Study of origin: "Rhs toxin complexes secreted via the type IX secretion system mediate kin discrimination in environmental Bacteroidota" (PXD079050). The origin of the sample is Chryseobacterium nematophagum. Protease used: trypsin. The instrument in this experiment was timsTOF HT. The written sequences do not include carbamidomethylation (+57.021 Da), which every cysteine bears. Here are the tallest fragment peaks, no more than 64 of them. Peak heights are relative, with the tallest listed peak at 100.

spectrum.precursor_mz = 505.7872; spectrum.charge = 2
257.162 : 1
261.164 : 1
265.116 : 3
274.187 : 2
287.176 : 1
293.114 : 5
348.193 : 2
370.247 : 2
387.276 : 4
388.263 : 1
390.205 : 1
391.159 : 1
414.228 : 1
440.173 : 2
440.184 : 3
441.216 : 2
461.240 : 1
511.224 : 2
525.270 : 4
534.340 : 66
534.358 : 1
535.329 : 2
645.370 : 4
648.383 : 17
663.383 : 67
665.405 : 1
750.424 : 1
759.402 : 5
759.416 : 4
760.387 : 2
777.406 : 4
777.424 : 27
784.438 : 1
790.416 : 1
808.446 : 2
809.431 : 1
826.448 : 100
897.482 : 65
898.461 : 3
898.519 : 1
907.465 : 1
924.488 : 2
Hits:
1. LAYEFIVR, probability 98%
Modified residues: none
Mass error: +0.2 ppm
Matched intensity: 78%
Cleavages seen: 6 of 7
Order taken from the database: V7-R8
Peak labels:
- y(2)-NH3, 257.16
- internal YE-CO, 265.12
- y(2), 274.19
- internal YE, 293.11
- b(3), 348.19
- y(3)-NH3, 370.25
- y(3), 387.28
- internal EFI, 390.21
- internal YEF, 440.18
- y(4), 534.34
- y(5)-H2O, 645.37
- y(5), 663.38
- y(6)-H2O, 808.45
- y(6)-NH3, 809.43
- y(6), 826.45
- y(7), 897.48